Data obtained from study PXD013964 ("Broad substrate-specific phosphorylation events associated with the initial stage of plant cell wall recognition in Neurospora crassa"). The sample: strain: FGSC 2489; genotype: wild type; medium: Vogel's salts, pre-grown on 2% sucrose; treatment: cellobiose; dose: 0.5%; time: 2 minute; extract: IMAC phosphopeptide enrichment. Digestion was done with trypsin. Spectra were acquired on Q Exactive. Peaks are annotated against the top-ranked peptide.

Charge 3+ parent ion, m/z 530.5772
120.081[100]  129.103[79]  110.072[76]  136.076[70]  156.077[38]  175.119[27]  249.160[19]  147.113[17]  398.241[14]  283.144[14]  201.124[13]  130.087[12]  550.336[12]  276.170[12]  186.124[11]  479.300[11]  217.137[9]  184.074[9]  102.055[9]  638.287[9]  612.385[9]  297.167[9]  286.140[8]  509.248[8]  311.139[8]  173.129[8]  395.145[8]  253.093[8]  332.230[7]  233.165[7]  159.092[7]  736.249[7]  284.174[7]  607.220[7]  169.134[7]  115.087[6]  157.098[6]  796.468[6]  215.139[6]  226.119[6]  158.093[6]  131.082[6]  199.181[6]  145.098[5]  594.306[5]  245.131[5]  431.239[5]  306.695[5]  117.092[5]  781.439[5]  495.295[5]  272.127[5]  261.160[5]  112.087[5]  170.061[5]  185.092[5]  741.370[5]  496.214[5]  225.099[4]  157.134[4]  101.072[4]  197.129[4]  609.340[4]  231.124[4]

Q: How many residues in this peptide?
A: Residue count: 12.

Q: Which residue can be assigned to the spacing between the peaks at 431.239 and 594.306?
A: The spacing of 163.067 matches tyrosine (Y), whose residue mass is 163.063.

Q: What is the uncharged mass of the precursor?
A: 1588.710 Da, which is the difference m/z − 1.00728 multiplied by 3.

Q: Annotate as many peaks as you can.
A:
Imm-F 120.081
Imm-H 110.072
Imm-Y 136.076
y1 156.077
FY-CO internal 283.144
FK internal 276.170
Imm-E 102.055
b6-H3PO4 638.287
b3-H3PO4 297.167
b5-H3PO4 509.248
FY internal 311.139
b3 395.145
LF-CO internal 233.165
y2 284.174
b5 607.220
y4 594.306
y3 431.239
LF internal 261.160
Imm-R-NH3 112.087
y5 741.370

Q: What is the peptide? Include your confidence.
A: GRT(ph)PDELFYFKH
P(correct): 0.99

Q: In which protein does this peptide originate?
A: Pyruvate dehydrogenase E1 component subunit alpha (ace-2, Q7RYJ2), residues 406 to 417.

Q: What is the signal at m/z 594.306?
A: That's y4 at m/z 594.306, in other words the last 4 residues (YFKH), charge 1+.